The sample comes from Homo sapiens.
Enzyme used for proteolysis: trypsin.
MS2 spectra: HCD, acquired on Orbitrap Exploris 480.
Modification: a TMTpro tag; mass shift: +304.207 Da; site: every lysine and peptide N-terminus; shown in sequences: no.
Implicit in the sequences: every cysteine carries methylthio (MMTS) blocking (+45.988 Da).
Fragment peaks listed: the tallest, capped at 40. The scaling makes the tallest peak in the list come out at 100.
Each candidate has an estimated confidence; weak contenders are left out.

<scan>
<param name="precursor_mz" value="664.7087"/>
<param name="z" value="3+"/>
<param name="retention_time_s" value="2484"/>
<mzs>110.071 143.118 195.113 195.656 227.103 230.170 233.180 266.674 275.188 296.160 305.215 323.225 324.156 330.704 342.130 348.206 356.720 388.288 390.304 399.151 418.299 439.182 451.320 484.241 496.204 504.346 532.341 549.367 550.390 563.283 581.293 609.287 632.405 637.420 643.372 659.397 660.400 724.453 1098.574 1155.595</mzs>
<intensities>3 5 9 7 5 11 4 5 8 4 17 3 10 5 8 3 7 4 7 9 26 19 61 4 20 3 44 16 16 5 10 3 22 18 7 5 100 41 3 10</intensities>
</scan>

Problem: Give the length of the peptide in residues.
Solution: A total of 13 residues.

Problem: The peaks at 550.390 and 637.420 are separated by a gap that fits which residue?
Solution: Here the gap is 87.030, a match for serine (S) with its residue mass of 87.032.

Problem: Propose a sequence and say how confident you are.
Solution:
* LNQPPEDGISSVK: 99%

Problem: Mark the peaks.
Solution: 195.113 -> PP internal, 227.103 -> PE internal, 305.215 -> whole tag, 324.156 -> PPE internal, 342.130 -> PED internal, 390.304 -> a1, 399.151 -> PEDG internal, 418.299 -> b1, 439.182 -> PPED internal, 451.320 -> y1, 496.204 -> PPEDG internal, 504.346 -> a2, 532.341 -> b2, 550.390 -> y2, 609.287 -> PPEDGI internal, 632.405 -> a3, 637.420 -> y3, 643.372 -> b3-17, 660.400 -> b3, 724.453 -> y4, 1098.574 -> b7, 1155.595 -> b8

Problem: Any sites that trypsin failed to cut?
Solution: Zero.

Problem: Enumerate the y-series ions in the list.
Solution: y1, y2, y3 and y4.

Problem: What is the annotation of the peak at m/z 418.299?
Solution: The ion b1 gives the peak at m/z 418.299; it corresponds to the first residue (L), charge 1+.

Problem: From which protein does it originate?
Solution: Mitotic checkpoint protein BUB3 (BUB3, O43684), residues 9 to 21.